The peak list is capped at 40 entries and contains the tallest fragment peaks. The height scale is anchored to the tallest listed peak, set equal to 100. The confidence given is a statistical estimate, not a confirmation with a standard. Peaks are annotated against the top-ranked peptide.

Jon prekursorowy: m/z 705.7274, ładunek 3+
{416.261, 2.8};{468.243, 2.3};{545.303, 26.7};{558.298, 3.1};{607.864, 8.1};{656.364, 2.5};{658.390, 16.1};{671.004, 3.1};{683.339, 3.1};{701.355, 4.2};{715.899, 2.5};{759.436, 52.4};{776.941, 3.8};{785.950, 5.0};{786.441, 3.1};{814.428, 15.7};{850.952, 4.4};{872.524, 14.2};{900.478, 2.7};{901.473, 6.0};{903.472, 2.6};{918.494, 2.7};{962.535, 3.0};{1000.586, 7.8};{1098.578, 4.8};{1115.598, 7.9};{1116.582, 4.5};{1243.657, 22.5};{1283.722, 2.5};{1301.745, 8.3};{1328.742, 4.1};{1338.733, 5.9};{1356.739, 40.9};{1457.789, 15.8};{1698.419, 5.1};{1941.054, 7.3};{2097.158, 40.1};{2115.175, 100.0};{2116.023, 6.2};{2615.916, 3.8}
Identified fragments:
y3 +QLR: 416.261
y4 +E: 545.303
y5 +L: 658.390
y6 +T: 759.436
y7 +L: 872.524
y8 +Q: 1000.586
y9(2+) +K[hydroxyisobutyryl]: 607.864
y10 +S: 1301.745
b6: 701.355
b7 +I: 814.428
b8 +S: 901.473
b9 +K[hydroxyisobutyryl]: 1115.598
b9(2+): 558.298
b10 +Q: 1243.657
b11 +L: 1356.739
b12 +T: 1457.789
b13(2+) +L: 785.950
b16 +EQL: 1941.054
y10-18: 1283.722
b4-17: 468.243
b6-18: 683.339
b9-17: 1098.578
b11-18: 1338.733
b13-18(2+): 776.941
b16-17(2+): 962.535
a7: 786.441
a11: 1328.742
parent: 2115.175
Hits:
  KLENDTISK[hydroxyisobutyryl]QLTLEQLR [0.90]
Modifications: hydroxyisobutyrylation on K9
Formula: C91H159N25O32
Error: +1.0 ppm
Backbone bonds with an ion: 10 of 16
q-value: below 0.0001

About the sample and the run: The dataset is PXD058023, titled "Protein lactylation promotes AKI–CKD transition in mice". Sample: Mus musculus. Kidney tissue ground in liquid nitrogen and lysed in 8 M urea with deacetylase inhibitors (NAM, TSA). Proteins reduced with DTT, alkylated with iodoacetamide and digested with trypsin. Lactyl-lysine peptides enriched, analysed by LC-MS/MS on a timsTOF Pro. Experimental condition: material: kidney. Digestion was done with trypsin. The peptides were measured on timsTOF Pro. Charge deconvolution was applied to those fragments whose charge was readable.